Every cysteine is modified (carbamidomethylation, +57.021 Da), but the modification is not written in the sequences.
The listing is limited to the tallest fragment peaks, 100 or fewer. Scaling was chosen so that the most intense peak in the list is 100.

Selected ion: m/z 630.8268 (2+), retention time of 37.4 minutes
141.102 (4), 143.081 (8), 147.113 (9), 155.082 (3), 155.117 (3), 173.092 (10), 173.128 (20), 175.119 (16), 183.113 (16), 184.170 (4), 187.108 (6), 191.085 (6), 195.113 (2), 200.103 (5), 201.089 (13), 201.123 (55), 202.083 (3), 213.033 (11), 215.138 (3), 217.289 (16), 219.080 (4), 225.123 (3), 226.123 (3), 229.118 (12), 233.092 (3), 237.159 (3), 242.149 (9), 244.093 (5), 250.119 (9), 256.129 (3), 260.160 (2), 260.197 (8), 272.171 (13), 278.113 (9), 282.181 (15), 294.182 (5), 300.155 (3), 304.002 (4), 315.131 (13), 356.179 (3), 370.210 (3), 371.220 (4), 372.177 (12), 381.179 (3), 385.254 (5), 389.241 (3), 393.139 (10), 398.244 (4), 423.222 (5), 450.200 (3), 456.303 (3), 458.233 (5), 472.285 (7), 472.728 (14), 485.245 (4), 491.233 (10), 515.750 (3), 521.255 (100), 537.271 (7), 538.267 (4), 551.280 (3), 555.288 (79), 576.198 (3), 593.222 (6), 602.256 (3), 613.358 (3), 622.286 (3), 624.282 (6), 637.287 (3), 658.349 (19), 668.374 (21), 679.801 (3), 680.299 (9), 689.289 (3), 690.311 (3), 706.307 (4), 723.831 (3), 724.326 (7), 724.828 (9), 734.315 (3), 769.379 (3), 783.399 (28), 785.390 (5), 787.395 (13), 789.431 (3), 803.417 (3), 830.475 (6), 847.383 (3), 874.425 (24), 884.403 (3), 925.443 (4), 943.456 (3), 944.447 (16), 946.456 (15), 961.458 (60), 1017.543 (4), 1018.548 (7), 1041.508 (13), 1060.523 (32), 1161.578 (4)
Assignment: VTVSSEGESLPR (prob. 99%)
Modified residues: none; Molecular formula: C52H89N15O21; Monoisotopic mass: 1259.6357 Da; Explained intensity: 31%; Bond coverage: 10 of 11; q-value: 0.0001; Source protein: Ig-like domain-containing protein (G5E5T5); Observed mass: 1259.639 Da; Order not shown by the fragments: G7-E8
Peak identities: 173.13 = a2, 175.12 = y1, 183.11 = b2-H2O, 201.12 = b2, 272.17 = y2, 282.18 = b3-H2O, 385.25 = y3, 472.29 = y4, 658.35 = y6, 769.38 = y7-H2O, 787.40 = y7, 874.43 = y8, 943.46 = y9-H2O, 961.46 = y9, 1060.52 = y10, 1161.58 = y11
Likely also present: AENYDIPPADR [z=2] - 201.09 = b2, 315.13 = b3, 458.23 = y4, 555.29 = y5, 593.22 = b5, 668.37 = y6, 706.31 = b6, 783.40 = y7, 946.46 = y8

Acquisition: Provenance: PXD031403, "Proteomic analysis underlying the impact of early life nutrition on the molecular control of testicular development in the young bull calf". Sampled organism(s): Bos taurus. Sample conditions: material: testes parenchyma. Protease for the digest: trypsin. Recorded with HCD fragmentation (instrument: Q Exactive).